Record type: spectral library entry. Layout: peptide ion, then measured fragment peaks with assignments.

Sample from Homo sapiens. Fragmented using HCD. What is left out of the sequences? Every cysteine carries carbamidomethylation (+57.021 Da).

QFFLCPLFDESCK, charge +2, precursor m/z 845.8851
120.081	44	imm. F
129.103	9	y1-H2O
136.076	9	?
159.092	6	?
175.119	5	?
199.181	5	?
201.124	14	?
229.119	5	?
230.129	10	?
231.113	18	?
248.140	25	a2
258.125	9	b2-H2O
276.134	20	b2
307.144	11	y2
328.188	5	?
375.098	9	?
394.176	6	y3
405.192	13	b3-H2O
406.176	26	b3-NH3
423.202	27	b3
519.265	10	b4-NH3
523.221	15	y4
578.242	5	y9^2+
638.243	16	y5
785.307	20	y6
822.416	10	?
836.876	24	precursor-H2O^2+
898.399	5	y7
986.557	10	?
995.449	100	y8
1008.513	21	?
1121.598	12	?
1138.465	5	y9-NH3
1155.478	42	y9
1156.497	19	?
1157.478	9	?
1234.669	5	?
1268.576	20	y10
1415.620	23	y11
1416.640	14	?
Chance of being right: 0.99